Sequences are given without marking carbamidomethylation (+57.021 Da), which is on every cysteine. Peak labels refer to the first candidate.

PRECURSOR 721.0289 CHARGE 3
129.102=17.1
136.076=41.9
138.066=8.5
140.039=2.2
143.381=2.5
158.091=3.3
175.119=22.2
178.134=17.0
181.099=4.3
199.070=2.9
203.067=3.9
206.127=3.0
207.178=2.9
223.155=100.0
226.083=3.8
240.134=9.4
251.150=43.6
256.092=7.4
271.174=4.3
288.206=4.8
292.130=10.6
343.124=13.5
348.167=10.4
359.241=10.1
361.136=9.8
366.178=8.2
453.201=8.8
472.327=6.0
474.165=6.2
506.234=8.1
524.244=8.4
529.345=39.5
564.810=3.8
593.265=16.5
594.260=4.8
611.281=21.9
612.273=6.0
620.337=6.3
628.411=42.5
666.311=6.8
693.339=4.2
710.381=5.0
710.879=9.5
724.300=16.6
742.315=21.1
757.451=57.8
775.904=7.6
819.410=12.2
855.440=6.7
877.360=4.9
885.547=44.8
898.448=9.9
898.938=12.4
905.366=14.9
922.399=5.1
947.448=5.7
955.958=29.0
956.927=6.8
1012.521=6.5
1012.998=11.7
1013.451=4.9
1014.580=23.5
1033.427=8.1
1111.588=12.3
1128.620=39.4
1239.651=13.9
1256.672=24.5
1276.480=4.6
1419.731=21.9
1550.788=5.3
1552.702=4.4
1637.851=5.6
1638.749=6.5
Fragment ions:
- y1+, 175.119
- y2+, 288.206
- y3+, 359.241
- y4+, 472.327
- y5+, 529.345
- y6+, 628.411
- y7+, 757.451
- y8+, 885.547
- y9+, 1014.580
- y10+, 1128.620
- y11+, 1256.672
- y12+, 1419.731
- y12++, 710.381
- y13+, 1550.788
- y13++, 775.904
- y14+, 1637.851
- y14++, 819.410
- y16++, 898.448
- y17++, 955.958
- y18++, 1012.521
- b2+, 251.150
- b3+, 366.178
- b4+, 453.201
- b5+, 524.244
- b6+, 611.281
- b7+, 742.315
- b8+, 905.366
- b9+, 1033.427
- y1-NH3+, 158.091
- y2-NH3+, 271.174
- y11-NH3+, 1239.651
- y11-NH3++, 620.337
- y17-NH3++, 947.448
- b3-H2O+, 348.167
- b5-H2O+, 506.234
- b6-H2O+, 593.265
- b7-H2O+, 724.300
- a2+, 223.155
- DS internal, 203.067
- YQ internal, 292.130
- DSAS internal, 361.136
- imm(Y), 136.076
Likeliest peptide: HIDSASMYQNEKEVGLAIR, almost certain
Monoisotopic mass: 2160.0634 Da
Error: +0.7 ppm
Backbone bonds with an ion: 18 of 18
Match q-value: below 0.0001
Protein match: Estradiol 17 beta-dehydrogenase 5 (Akr1c6, P70694)
Protein positions: 48-66
Residues the ladder does not order: none

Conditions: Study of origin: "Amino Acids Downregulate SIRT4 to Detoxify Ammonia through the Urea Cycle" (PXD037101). The sample derives from Mus musculus. Conditions of this sample: material: liver; extract: carbamyl-lysine peptide immunoenrichment. The digestion used trypsin. Recorded with HCD fragmentation (instrument: Orbitrap Fusion Lumos).